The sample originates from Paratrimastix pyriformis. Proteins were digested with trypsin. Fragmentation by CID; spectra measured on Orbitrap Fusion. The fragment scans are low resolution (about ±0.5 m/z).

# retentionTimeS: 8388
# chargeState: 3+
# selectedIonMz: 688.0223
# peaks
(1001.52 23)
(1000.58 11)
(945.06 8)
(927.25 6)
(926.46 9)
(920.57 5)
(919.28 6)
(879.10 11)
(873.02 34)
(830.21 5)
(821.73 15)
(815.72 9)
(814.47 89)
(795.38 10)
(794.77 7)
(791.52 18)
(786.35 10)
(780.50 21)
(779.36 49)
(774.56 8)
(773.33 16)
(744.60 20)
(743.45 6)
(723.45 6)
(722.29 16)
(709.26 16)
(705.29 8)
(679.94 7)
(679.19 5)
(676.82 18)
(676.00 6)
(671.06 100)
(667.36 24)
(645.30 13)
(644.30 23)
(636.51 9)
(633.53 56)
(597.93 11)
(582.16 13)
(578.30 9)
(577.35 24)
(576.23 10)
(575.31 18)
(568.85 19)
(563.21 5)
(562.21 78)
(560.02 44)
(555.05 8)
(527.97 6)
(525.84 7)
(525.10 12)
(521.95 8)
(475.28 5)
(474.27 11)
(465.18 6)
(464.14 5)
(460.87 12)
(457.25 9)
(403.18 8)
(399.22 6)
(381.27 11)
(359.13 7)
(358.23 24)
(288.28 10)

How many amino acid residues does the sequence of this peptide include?
Number of residues: 16.

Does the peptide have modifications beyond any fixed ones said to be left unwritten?
Yep: a TMT 6/10/11-plex tag on the N-terminus and oxidation on M6.

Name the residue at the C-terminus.
It is arginine (R).

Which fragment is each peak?
403.18 y3, 474.27 y4, 575.31 y5, 722.29 y6, 779.36 y7, 926.46 y8, 743.45 y13^2, 464.14 b2, 577.35 b3, 920.57 b6, 568.85 b8^2, 671.06 b10^2, 744.60 b11^2, 795.38 b12^2, 457.25 y4-NH3, 705.29 y6-NH3, 560.02 b8-H2O^2, 633.53 b9-H2O^2, 879.10 b14-H2O^2, 288.28 y2 or y5^2, 578.30 b3 iso1, 723.45 y6 iso1, 780.50 y7 iso1

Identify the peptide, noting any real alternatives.
(tmt)-AYLPVM(ox)ESFGFTADLR
Reliability: 99%

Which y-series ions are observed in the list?
y3, y4, y5, y6, y7, y8 and y13.

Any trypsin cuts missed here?
None.

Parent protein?
Elongation factor 2 (PAPYR_8680, A0ABQ8UCI6), residues 830 to 845; it is shared, with other genes numbering 1.